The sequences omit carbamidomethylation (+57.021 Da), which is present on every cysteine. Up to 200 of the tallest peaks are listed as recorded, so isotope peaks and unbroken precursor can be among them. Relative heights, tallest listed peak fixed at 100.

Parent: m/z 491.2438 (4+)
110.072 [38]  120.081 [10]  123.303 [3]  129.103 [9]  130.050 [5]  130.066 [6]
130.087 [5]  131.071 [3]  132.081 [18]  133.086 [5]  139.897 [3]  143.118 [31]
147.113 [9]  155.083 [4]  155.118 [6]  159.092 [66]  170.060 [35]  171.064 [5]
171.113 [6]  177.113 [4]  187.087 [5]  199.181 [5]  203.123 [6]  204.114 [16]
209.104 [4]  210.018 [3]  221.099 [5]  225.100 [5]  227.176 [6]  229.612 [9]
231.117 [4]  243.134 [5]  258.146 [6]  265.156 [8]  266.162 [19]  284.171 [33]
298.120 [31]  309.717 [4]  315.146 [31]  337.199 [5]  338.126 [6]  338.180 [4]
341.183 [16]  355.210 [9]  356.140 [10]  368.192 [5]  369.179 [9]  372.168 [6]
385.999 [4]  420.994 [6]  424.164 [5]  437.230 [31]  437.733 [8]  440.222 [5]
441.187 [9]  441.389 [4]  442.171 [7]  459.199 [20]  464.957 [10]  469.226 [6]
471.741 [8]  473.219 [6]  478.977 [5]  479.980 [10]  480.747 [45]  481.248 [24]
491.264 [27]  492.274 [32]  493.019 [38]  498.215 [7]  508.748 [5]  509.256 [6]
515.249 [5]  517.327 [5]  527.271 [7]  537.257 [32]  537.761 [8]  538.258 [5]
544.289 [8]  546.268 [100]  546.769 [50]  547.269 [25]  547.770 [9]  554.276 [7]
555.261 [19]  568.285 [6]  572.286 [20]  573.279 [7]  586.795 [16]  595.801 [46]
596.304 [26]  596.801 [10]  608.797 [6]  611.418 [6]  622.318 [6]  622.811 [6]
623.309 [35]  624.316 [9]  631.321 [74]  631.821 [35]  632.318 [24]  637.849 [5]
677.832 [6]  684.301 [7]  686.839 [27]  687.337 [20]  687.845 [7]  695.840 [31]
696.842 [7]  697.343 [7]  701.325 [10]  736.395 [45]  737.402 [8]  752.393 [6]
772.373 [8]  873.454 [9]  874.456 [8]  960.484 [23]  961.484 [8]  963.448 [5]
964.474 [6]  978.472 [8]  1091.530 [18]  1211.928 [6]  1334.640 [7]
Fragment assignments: 147.113 y1 +K; 284.171 y2 +H; 355.210 y3 +A; 623.309 y5 +MH; 736.395 y6 +L; 873.454 y7 +H; 437.230 y7^2+; 960.484 y8 +S; 480.747 y8^2+; 1091.530 y9 +M; 546.268 y9^2+; 595.801 y10^2+ +V; 631.321 y11^2+ +A; 695.840 y12^2+ +E; 315.146 b2 +WQ; 372.168 b3 +G; 459.199 b4 +S; 572.286 b5 +L; 701.325 b6 +E; 772.373 b7 +A; 129.103 y1-H2O; 130.087 y1-NH3; 266.162 y2-H2O; 337.199 y3-H2O; 338.180 y3-NH3; 471.741 y8-H2O^2+; 537.257 y9-H2O^2+; 586.795 y10-H2O^2+; 622.318 y11-H2O^2+; 622.811 y11-NH3^2+; 686.839 y12-H2O^2+; 298.120 b2-NH3; 441.187 b4-H2O; 442.171 b4-NH3; 554.276 b5-H2O; 555.261 b5-NH3; 684.301 b6-NH3; 544.289 a5; 143.118 internal-AV-CO; 171.113 internal-AV; 203.123 internal-VM-CO; 209.104 internal-HA; 225.100 internal-SH; 231.117 internal-VM; 243.134 internal-LE; 258.146 internal-GSL; 356.140 internal-MSH; 469.226 internal-MSHL; 110.072 immonium H; 159.092 immonium W; 437.733 y7^2+ M+1; 481.248 y8^2+ M+1; 537.761 y9-H2O^2+ M+1; 538.258 y9-H2O^2+ M+2; 546.769 y9^2+ M+1; 547.269 y9^2+ M+2; 547.770 y9^2+ M+3; 596.304 y10^2+ M+1; 596.801 y10^2+ M+2; 624.316 y5 M+1; 631.821 y11^2+ M+1; 632.318 y11^2+ M+2; 687.337 y12-H2O^2+ M+1; 687.845 y12-H2O^2+ M+2; 737.402 y6 M+1; 874.456 y7 M+1; 961.484 y8 M+1
Match: WQGSLEAVMSHLMHAHK [firm, 99%]
Modified residues: none
Theoretical neutral mass: 1960.9400 Da
Share of listed intensity explained: 73%
Bond coverage: 14 of 16
Source protein: E3 ubiquitin-protein ligase SIAH2 (SIAH2, O43255)
Position in protein: 177-193
Species: Homo sapiens
Precursor neutral mass: 1960.946 Da

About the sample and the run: The sample derives from Homo sapiens. Protease for the digest: trypsin. How were the ions fragmented? By HCD.